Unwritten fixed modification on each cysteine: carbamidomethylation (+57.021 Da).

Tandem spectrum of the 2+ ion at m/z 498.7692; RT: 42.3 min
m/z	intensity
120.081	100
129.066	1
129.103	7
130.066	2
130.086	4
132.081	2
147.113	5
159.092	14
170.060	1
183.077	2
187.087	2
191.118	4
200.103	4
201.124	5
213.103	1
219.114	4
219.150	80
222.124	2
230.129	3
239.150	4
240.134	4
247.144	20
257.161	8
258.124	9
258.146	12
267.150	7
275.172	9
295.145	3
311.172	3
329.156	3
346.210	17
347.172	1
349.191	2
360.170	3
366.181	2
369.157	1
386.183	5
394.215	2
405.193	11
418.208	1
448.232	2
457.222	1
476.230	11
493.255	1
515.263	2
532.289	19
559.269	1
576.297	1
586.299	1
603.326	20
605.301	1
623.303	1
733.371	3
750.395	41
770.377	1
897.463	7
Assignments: y1 +K at 147.113, y2 +Q at 275.172, y3 +A at 346.210, y4 +W at 532.289, y5 +A at 603.326, y6 +F at 750.395, y7 +F at 897.463, b2 +VF at 247.144, b3 +F at 394.215, y1-18 at 129.103, y1-17 at 130.086, y2-18 at 257.161, y2-17 at 258.146, y4-17 at 515.263, y5-17 at 586.299, y6-17 at 733.371, a2 at 219.150, internal FA-28 at 191.118, internal AQ at 200.103, internal FA at 219.114, internal AW-28 at 230.129, internal AW at 258.124, internal FF-28 at 267.150, internal FF at 295.145, internal FFA at 366.181, internal WAQ at 386.183, internal FAW at 405.193, internal AWAQ at 457.222, internal FAWA at 476.230, immonium F at 120.081, immonium W at 159.092
First choice: VFFAWAQK
Estimated confidence: confident, 99%
Modifications: none
Calculated mass: 995.5229 Da
Error: +1.0 ppm
Protein: Phenylethanolamine N-methyltransferase (PNMT, P11086)
Organism: Homo sapiens

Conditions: Sample species: Homo sapiens. Which fragmentation method? HCD.